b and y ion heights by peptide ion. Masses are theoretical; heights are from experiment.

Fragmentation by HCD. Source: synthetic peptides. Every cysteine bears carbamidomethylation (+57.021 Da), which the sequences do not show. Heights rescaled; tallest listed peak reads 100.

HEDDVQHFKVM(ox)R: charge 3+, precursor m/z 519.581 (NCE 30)
175.119, 34% [y1]; 267.109, 48% [b2]; 322.154, 6% [y2];
348.697, 14% [y5++]; 417.226, 34% [y6++]; 421.223, 24% [y3];
431.178, 84% [b7++]; 481.255, 7% [y7++]; 497.163, 54% [b4];
504.712, 26% [b8++]; 530.790, 38% [y8++]; 549.318, 51% [y4];
568.760, 22% [b9++]; 588.303, 7% [y9++]; 596.231, 42% [b5];
645.817, 68% [y10++]; 696.386, 54% [y5]; 710.338, 67% [y11++];
724.290, 100% [b6]; 833.445, 30% [y6]; 861.349, 7% [b7]

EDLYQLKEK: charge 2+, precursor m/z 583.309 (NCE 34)
147.113, 59% [y1]; 245.077, 100% [b2]; 276.155, 33% [y2];
358.161, 37% [b3]; 404.250, 49% [y3]; 404.732, 26% [y6++];
461.274, 38% [y7++]; 517.334, 63% [y4]; 518.787, 21% [y8++];
521.224, 6% [b4]; 645.393, 65% [y5]; 808.456, 100% [y6];
921.540, 28% [y7]; 1019.504, 6% [b8]; 1036.567, 11% [y8]

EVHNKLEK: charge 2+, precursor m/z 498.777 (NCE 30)
147.113, 26% [y1]; 229.118, 10% [b2]; 384.722, 100% [y6++];
389.239, 8% [y3]; 434.256, 24% [y7++]; 631.377, 14% [y5];
768.436, 27% [y6]; 850.442, 14% [b7]

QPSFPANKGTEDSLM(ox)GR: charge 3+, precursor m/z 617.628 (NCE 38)
175.119, 31% [y1]; 226.119, 98% [b2]; 232.140, 31% [y2];
379.176, 31% [y3]; 412.184, 5% [y7++]; 492.260, 22% [y4];
514.762, 3% [b10++]; 555.266, 29% [y10++]; 579.283, 63% [b11++];
579.292, 63% [y5]; 612.288, 27% [y11++]; 628.309, 5% [b6];
647.806, 18% [y12++]; 680.312, 4% [b13++]; 694.319, 49% [y6];
696.333, 73% [y13++]; 742.352, 16% [b7]; 813.383, 5% [y15++];
823.361, 32% [y7]; 924.409, 32% [y8]; 981.431, 100% [y9];
1109.526, 12% [y10]; 1223.568, 3% [y11]

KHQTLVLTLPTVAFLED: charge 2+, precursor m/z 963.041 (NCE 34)
134.045, 5% [y1]; 263.087, 25% [y2]; 266.161, 11% [b2];
376.171, 24% [y3]; 394.220, 9% [b3]; 461.279, 10% [b8++];
495.267, 5% [b4]; 517.821, 36% [b9++]; 523.240, 11% [y4];
566.348, 9% [b10++]; 594.277, 5% [y5]; 608.352, 37% [b5];
616.872, 39% [b11++]; 666.406, 38% [b12++]; 701.924, 100% [b13++];
707.420, 40% [b6]; 775.459, 36% [b14++]; 820.504, 35% [b7];
832.001, 5% [b15++]; 891.446, 18% [y8]; 896.522, 2% [b16++];
921.552, 30% [b8]; 1004.530, 3% [y9]; 1034.636, 94% [b9];
1131.688, 2% [b10]; 1232.736, 6% [b11]; 1331.805, 8% [b12];
1402.842, 9% [b13]

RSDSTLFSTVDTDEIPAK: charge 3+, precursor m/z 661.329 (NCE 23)
147.113, 4% [y1]; 218.150, 1% [y2]; 315.203, 54% [y3];
330.669, 2% [b6++]; 404.203, 11% [b7++]; 428.287, 5% [y4];
447.719, 1% [b8++]; 494.253, 3% [y9++]; 544.777, 2% [y10++];
547.247, 5% [b5]; 557.329, 2% [y5]; 655.815, 2% [b12++];
660.331, 33% [b6]; 661.827, 100% [y12++]; 672.356, 9% [y6];
713.328, 2% [b13++]; 773.404, 12% [y7]; 777.850, 8% [b14++];
807.400, 22% [b7]; 834.392, 5% [b15++]; 869.923, 2% [y16++];
888.431, 64% [y8]; 894.432, 10% [b8]; 987.499, 16% [y9];
995.479, 13% [b9]; 1088.547, 5% [y10]; 1094.548, 6% [b10];
1175.579, 6% [y11]

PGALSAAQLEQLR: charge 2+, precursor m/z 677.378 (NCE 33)
155.081, 39% [b2]; 175.119, 19% [y1]; 226.119, 100% [b3];
288.203, 6% [y2]; 339.203, 20% [b4]; 416.262, 10% [y3];
426.235, 11% [b5]; 497.272, 7% [b6]; 545.304, 15% [y4];
568.309, 7% [b7]; 658.388, 18% [y5]; 696.367, 6% [b8];
786.447, 25% [y6]; 857.484, 46% [y7]; 928.521, 42% [y8];
1015.553, 86% [y9]; 1128.637, 20% [y10]; 1199.674, 12% [y11];
1256.696, 19% [y12]

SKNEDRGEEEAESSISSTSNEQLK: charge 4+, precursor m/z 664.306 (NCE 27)
147.113, 12% [y1]; 216.134, 3% [b2]; 260.197, 4% [y2];
410.214, 3% [y7++]; 458.864, 6% [b12+++]; 497.246, 6% [y9++];
583.591, 15% [b16+++]; 587.752, 5% [b10++]; 623.271, 25% [b11++];
631.341, 17% [y5]; 687.792, 35% [b12++]; 718.373, 52% [y6];
731.308, 32% [b13++]; 774.824, 100% [b14++]; 819.421, 41% [y7];
831.366, 30% [b15++]; 874.882, 22% [b16++]; 906.453, 35% [y8];
993.485, 59% [y9]

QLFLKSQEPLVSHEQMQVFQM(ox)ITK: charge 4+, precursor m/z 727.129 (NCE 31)
147.113, 33% [y1]; 242.150, 37% [b2]; 248.160, 46% [y2];
361.245, 17% [y3]; 389.218, 11% [b3]; 392.207, 8% [y6++];
502.302, 6% [b4]; 508.280, 30% [y4]; 546.295, 10% [b14+++];
632.661, 15% [b16+++]; 635.320, 10% [y10++]; 636.339, 47% [y5];
675.347, 9% [b17+++]; 708.370, 5% [b18+++]; 768.371, 17% [y12++];
783.407, 100% [y6]; 802.071, 9% [y20+++]; 811.887, 15% [y13++];
818.938, 10% [b14++]; 861.421, 29% [y14++]; 882.475, 51% [y7];
888.789, 21% [y22+++]; 917.963, 13% [y15++]; 920.468, 10% [b23+++];
926.484, 14% [y23+++]; 948.488, 19% [b16++]; 966.490, 51% [y16++];
974.531, 8% [b8]; 1010.534, 24% [y8]; 1012.517, 14% [b17++];
1031.011, 5% [y17++]; 1138.556, 15% [y19++]; 1141.574, 19% [y9];
1269.633, 13% [y10]; 1398.676, 8% [y11]

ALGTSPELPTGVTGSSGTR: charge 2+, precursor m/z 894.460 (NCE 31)
175.119, 2% [y1]; 185.128, 7% [b2]; 242.150, 3% [b3];
276.167, 1% [y2]; 333.188, 1% [y3]; 343.198, 2% [b4];
420.220, 1% [y4]; 430.230, 3% [b5]; 507.252, 1% [y5];
510.259, 6% [y11++]; 564.274, 5% [y6]; 566.801, 5% [y12++];
656.325, 3% [b7]; 665.321, 11% [y7]; 679.849, 8% [y14++];
723.365, 2% [y15++]; 764.390, 2% [y8]; 769.409, 2% [b8];
821.411, 6% [y9]; 922.459, 5% [y10]; 1019.512, 100% [y11];
1123.599, 1% [b12]; 1132.596, 13% [y12]; 1261.638, 4% [y13];
1358.691, 42% [y14]; 1445.723, 9% [y15]; 1546.771, 1% [y16];
1603.792, 2% [y17]

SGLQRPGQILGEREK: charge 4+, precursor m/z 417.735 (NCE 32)
145.061, 11% [b2]; 147.113, 25% [y1]; 258.145, 9% [b3];
271.656, 3% [b5++]; 309.664, 6% [y5++]; 366.206, 12% [y6++];
422.748, 4% [y7++]; 428.246, 4% [y11+++]; 432.257, 5% [y3];
464.928, 3% [b13+++]; 470.932, 16% [y12+++]; 508.627, 6% [y13+++];
527.634, 5% [y14+++]; 542.305, 3% [b5]; 563.814, 8% [y10++];
618.321, 100% [y5]; 641.865, 9% [y11++]; 705.894, 26% [y12++];
731.405, 65% [y6]; 824.437, 4% [b8]; 844.489, 9% [y7];
1126.621, 2% [y10]